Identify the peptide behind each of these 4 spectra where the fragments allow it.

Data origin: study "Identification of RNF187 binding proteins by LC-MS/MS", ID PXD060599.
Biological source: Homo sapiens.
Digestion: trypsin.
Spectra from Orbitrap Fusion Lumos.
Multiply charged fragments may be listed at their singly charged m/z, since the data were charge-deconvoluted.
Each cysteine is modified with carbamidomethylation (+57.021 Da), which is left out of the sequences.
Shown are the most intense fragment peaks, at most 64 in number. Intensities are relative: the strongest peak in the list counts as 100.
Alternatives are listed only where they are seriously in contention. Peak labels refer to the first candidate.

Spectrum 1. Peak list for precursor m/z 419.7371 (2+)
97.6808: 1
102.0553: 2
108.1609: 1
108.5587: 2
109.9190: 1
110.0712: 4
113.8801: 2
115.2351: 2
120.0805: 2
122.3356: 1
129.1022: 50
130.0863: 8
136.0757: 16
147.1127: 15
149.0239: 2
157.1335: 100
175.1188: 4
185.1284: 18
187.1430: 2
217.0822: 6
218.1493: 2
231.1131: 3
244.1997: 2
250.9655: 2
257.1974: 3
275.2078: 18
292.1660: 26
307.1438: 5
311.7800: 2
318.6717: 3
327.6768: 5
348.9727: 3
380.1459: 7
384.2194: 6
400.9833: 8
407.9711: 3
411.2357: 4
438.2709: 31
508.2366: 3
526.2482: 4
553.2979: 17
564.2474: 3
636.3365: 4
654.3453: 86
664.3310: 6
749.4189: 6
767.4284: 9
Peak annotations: y1+ (147.1127), y2+ (275.2078), y3+ (438.2709), y4+ (553.2979), y5+ (654.3453), y5++ (327.6768), y6+ (767.4284), y6++ (384.2194), b2+ (185.1284), y1-H2O+ (129.1022), y1-NH3+ (130.0863), y2-H2O+ (257.1974), y5-H2O+ (636.3365), y5-H2O++ (318.6717), y6-H2O+ (749.4189), a2+ (157.1335), int. TD (217.0822), int. YK (292.1660), int. TDY (380.1459), int. TDYK (508.2366), imm Y (136.0757)
Match: ALTDYKK - secure, 99%

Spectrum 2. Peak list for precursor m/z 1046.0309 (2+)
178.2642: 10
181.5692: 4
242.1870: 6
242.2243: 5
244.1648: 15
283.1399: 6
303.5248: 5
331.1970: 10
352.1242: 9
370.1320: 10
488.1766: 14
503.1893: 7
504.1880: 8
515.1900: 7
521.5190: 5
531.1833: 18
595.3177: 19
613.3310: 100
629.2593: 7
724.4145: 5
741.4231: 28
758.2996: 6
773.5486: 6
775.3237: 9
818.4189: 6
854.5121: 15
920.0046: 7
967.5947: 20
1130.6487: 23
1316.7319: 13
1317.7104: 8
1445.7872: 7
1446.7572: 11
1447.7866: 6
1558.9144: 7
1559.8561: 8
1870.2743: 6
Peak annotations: nothing assigned
Match: none found

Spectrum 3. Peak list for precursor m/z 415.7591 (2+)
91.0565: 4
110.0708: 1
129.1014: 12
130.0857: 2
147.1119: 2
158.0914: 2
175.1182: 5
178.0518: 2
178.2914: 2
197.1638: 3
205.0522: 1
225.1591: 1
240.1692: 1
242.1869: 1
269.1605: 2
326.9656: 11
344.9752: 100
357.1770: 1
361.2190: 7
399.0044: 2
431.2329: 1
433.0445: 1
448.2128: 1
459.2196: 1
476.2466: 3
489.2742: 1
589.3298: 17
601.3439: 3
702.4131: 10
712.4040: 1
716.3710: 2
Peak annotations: y1+ (175.1182), y3+ (361.2190), y4+ (476.2466), y5+ (589.3298), y6+ (702.4131), b2+ (242.1869), y1-NH3+ (158.0914), y4-NH3+ (459.2196), b2-NH3+ (225.1591)
Match: KIIDSVR - probable, 95%

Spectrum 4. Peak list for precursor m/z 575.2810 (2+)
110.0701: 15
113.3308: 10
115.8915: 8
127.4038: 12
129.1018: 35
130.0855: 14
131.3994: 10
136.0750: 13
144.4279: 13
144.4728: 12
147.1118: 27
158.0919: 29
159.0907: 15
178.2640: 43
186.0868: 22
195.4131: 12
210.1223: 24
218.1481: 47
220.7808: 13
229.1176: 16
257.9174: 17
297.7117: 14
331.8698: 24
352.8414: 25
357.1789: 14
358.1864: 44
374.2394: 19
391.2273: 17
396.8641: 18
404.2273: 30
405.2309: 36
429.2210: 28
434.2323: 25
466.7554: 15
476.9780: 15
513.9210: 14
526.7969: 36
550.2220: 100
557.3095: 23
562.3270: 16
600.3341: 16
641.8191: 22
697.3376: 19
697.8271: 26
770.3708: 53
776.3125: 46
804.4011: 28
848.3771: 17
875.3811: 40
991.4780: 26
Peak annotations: y1+ (147.1118), y3+ (374.2394), y5+ (600.3341), y6++ (358.1864), b4+ (550.2220), b6+ (776.3125), b7+ (875.3811), y1-H2O+ (129.1018), y1-NH3+ (130.0855), y6-H2O+ (697.3376), imm Y (136.0750)
Match: RYDDPEVQK - favoured, 75%